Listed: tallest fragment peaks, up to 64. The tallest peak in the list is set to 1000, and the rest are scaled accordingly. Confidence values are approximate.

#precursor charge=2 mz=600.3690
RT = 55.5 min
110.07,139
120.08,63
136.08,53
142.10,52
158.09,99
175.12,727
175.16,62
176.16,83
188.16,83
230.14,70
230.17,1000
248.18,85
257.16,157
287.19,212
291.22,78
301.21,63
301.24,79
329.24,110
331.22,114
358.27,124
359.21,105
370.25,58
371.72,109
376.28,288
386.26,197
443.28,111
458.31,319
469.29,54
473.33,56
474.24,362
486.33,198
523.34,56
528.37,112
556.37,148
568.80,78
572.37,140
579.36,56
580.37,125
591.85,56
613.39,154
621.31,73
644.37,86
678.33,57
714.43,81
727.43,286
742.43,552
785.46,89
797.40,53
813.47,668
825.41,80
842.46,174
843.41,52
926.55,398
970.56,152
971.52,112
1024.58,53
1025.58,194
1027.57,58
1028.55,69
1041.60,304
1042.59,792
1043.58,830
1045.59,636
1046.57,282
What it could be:
  [TMT6plex]-GVGLGEALVR | 99%
Elemental formula: C50[13C]4H95N14[15N]O15
Calculated mass: 1198.7237 Da
Explained intensity: 42%
Bond coverage: 9 of 9
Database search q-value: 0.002
Order taken from the database: none
Interpreted peaks: 230.17 (cleaved tag) | 175.12 (y1) | 813.47 (b7) | 742.43 (b6) | 926.55 (b8) | 458.31 (y4) | 287.19 (b1) | 386.26 (b2) | 257.16 (y2-NH3) | 613.39 (b5) | 556.37 (b4) | 358.27 (a2) | 528.37 (a4) | 443.28 (b3) | 158.09 (y1-NH3) | 644.37 (y6) | 714.43 (a6) | 370.25 (y3-NH3)

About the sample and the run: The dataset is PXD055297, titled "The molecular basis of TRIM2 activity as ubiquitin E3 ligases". Species in the dataset: Homo sapiens and Mus musculus. Sample conditions: method: TMT isobaric labelling, high pH reversed-phase fractionation, nanoLC-MS/MS DDA; fraction: fraction 11. The peptides come from proteins digested with trypsin. Acquired with HCD fragmentation.